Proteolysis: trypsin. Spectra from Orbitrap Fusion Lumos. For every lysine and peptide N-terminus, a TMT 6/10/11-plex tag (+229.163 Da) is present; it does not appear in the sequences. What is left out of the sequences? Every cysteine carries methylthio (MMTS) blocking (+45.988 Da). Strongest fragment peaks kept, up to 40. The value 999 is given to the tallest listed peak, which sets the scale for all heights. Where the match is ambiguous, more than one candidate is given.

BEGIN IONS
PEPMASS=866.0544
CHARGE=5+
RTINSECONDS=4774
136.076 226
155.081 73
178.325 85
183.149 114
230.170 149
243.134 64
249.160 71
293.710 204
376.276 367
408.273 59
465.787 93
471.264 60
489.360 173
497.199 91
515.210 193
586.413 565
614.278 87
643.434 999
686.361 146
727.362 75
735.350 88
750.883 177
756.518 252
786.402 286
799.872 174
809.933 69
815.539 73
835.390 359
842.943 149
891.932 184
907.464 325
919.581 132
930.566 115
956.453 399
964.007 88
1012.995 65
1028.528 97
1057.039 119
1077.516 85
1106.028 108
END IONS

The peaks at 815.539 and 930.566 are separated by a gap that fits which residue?
Here the gap is 115.027, a match for aspartate (D) with its residue mass of 115.027.

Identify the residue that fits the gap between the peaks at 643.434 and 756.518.
It works out to 113.084, which fits leucine or isoleucine (L/I) (residue mass 113.084).

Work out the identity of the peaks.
{"y_1+": 376.276, "y_2+": 489.360, "y_3+": 586.413, "y_3++": 293.710, "y_4+": 643.434, "y_5+": 756.518, "y_6+": 919.581, "b_3+": 815.539, "b_3++": 408.273, "b_4+": 930.566, "b_4++": 465.787, "b_8++": 735.350, "b_9++": 799.872, "b_10++": 835.390, "b_11++": 891.932, "b_12++": 956.453, "b_13++": 1012.995, "b_14++": 1077.516, "b_15++": 1106.028, "b_8-H3PO4++": 686.361, "b_9-H3PO4++": 750.883, "b_10-H3PO4++": 786.402, "b_11-H3PO4++": 842.943, "b_12-H3PO4++": 907.464, "b_13-H3PO4++": 964.007, "b_14-H3PO4++": 1028.528, "b_15-H3PO4++": 1057.039, "GP internal": 155.081, "LE internal": 243.134, "PLIM[Oxidation] internal": 471.264, "PGSGTD internal": 515.210, "imm(Y)": 136.076, "tag ion": 230.170}

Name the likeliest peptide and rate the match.
KLDDQS[Phospho]EDEALELEGPLIM[Oxidation]PGSGTDVLYIGPLK, confident

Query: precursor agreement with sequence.
Calc. m/z 866.0523, error +2.5 ppm.

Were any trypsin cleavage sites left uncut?
Yes, 1; the enzyme did not cut after K1.

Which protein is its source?
Fermitin family member 2 (Fermt2, A6X940), residues 154 to 186.

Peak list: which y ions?
y1, y2, y3, y4, y5 and y6.